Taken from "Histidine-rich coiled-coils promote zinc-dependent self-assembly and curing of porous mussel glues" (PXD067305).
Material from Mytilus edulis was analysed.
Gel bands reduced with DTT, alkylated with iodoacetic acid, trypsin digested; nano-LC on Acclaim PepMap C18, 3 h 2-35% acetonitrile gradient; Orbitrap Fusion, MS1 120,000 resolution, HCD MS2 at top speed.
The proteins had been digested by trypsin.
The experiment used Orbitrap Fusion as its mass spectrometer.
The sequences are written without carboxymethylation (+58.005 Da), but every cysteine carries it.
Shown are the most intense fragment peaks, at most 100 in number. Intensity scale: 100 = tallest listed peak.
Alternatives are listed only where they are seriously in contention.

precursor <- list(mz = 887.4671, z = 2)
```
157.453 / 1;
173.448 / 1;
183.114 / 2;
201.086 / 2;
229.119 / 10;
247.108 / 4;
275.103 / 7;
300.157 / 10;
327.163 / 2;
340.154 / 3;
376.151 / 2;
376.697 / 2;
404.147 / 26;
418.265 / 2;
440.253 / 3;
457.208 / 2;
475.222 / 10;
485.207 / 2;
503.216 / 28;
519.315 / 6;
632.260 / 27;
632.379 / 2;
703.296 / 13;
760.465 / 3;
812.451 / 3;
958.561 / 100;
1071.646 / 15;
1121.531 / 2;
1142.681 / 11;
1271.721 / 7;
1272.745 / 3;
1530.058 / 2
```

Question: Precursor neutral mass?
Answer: In daltons, 1772.920, from (m/z − 1.00728) × 2.

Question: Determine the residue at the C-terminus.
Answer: Lysine, K.

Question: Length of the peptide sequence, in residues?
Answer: Number of residues: 16.

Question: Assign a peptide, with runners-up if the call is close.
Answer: [-17.0265]-QYEVEAIPTQITTGLK
Confidence in the match: 99%

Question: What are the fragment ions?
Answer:
m/z 418.265: y4
m/z 519.315: y5
m/z 760.465: y7
m/z 958.561: y9
m/z 1071.646: y10
m/z 1142.681: y11
m/z 1271.721: y12
m/z 275.103: b2
m/z 404.147: b3
m/z 503.216: b4
m/z 632.260: b5
m/z 703.296: b6
m/z 485.207: b4-H2O
m/z 247.108: a2
m/z 376.151: a3
m/z 475.222: a4
m/z 201.086: EA internal
m/z 229.119: EV internal
m/z 300.157: VEA internal
m/z 440.253: IPTQ internal

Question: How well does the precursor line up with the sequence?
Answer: That is an error of 0.0 ppm, since the calculated m/z is 887.4671.

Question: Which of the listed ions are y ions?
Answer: y4, y5, y7, y9, y10, y11 and y12.

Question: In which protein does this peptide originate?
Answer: Uncharacterized protein (MEDL_26030, A0A8S3RU20), residues 232 to 247.

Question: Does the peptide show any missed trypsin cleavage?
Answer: No missed sites.